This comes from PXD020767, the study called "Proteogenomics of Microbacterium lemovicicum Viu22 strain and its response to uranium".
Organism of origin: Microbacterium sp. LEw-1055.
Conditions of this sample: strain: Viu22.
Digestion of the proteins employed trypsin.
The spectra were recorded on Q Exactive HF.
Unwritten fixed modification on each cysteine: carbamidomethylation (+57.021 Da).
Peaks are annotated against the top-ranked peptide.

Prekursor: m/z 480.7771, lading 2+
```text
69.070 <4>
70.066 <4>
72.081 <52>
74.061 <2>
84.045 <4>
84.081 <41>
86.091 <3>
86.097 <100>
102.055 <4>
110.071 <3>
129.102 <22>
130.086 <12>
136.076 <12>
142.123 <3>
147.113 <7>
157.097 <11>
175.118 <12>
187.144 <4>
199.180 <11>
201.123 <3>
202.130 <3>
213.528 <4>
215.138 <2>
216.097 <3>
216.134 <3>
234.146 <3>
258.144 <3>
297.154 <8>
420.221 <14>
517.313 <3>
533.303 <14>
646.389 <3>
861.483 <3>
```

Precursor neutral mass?
Result 959.540 Da; calc: (m/z − 1.00728) × 2.

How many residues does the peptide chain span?
Peptide length = 10 residues.

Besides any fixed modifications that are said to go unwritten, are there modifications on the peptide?
Negative.

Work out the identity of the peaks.
175.12: y1
420.22: y4
533.30: y5
646.39: y6
861.48: y9
157.10: b2
297.15: b4-H2O
129.10: a2
187.14: TI-CO internal
215.14: TI internal
216.10: GGT internal
72.08: imm V
74.06: imm T
86.10: imm L/I

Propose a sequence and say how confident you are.
VGGTILGTSR 0.99

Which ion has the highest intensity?
The identity of the m/z 86.097 peak is imm L/I: the immonium ion of leucine or isoleucine.